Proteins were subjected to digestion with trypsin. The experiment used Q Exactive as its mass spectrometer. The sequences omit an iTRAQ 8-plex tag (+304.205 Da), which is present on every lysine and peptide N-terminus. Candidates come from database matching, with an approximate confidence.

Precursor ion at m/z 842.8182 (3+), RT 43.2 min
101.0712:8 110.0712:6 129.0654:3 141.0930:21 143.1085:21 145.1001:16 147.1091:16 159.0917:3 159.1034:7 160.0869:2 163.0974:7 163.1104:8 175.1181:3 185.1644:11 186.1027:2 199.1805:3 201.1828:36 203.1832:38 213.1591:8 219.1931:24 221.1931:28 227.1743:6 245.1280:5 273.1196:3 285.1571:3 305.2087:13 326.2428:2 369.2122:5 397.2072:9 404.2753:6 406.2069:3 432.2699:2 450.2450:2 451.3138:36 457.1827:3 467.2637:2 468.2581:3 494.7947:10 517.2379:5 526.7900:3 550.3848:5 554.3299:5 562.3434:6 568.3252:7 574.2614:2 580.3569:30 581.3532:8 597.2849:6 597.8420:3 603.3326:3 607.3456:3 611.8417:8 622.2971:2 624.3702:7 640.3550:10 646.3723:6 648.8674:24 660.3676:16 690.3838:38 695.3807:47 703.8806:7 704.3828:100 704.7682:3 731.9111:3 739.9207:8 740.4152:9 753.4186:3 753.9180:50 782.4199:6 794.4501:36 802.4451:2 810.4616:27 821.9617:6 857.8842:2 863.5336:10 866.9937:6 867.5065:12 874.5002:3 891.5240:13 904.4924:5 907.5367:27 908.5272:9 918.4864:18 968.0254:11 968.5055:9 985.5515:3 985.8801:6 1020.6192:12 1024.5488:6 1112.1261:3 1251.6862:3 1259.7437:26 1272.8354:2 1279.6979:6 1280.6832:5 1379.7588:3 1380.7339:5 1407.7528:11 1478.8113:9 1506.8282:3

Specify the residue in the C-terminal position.
Lysine, K.

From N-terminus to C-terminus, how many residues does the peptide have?
Residue count: 17.

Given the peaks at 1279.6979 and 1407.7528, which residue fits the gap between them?
The distance between the peaks is 128.0549, which fits the residue mass of glutamine (Q), 128.0586.

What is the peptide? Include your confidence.
YRPGLPFSGQVLLVDEK
ID confidence: 99%
Lower-ranked matches: none in contention

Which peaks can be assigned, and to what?
m/z 101.07: imm Q
m/z 185.16: int VL-CO
m/z 199.18: int LL-CO
m/z 213.16: int VL
m/z 227.17: int LL
m/z 245.13: int PF
m/z 273.12: int SGQ
m/z 305.21: tag ion
m/z 326.24: int VLL
m/z 451.31: y1
m/z 494.79: b6^2+
m/z 517.24: int PFSGQ
m/z 562.34: y2-H2O
m/z 568.33: b7^2+
m/z 580.36: y2
m/z 603.33: b8-NH3^2+
m/z 607.35: b2-NH3
m/z 611.84: b8^2+
m/z 624.37: b2
m/z 640.36: b9^2+
m/z 695.38: y3
m/z 704.38: b10^2+
m/z 753.92: b11^2+
m/z 794.45: y4
m/z 810.46: b12^2+
m/z 863.53: a5
m/z 866.99: b13^2+
m/z 874.50: b5-NH3
m/z 891.52: b5
m/z 907.54: y5
m/z 1020.62: y6
m/z 1279.70: b9
m/z 1379.76: a10
m/z 1407.75: b10
m/z 1506.83: b11

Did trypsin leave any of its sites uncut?
It has none.